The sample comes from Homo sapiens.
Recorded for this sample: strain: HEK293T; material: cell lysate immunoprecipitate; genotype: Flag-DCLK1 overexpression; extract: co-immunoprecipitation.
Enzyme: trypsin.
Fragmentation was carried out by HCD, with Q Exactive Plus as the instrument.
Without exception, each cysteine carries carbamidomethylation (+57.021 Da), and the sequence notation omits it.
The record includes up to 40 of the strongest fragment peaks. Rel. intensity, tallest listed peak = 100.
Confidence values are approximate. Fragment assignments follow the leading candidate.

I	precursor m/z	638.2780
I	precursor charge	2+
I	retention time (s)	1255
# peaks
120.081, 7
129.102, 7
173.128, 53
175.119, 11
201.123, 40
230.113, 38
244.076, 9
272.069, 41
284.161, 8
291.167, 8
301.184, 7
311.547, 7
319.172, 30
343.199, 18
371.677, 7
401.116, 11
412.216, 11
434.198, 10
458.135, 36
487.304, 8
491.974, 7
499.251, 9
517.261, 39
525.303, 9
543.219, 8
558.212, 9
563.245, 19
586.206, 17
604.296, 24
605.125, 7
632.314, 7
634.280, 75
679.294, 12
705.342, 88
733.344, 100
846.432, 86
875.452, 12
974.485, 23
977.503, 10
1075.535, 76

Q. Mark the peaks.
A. y3 +GSK 291.17 | y5 +PE 517.26 | y6 +S 604.30 | y7 +T 705.34 | y9 +GI 875.45 | b2 +(pyro)-QC 272.07 | b3 +E 401.12 | b4 +G 458.14 | y1-H2O 129.10 | y5-H2O 499.25 | a2 244.08

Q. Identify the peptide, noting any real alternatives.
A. (pyro)-QCEGITSPEGSK
Estimated probability: 99%

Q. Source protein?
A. Protein phosphatase methylesterase 1 (PPME1, Q9Y570), residues 237 to 248.

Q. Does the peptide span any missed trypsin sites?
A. No missed cleavages.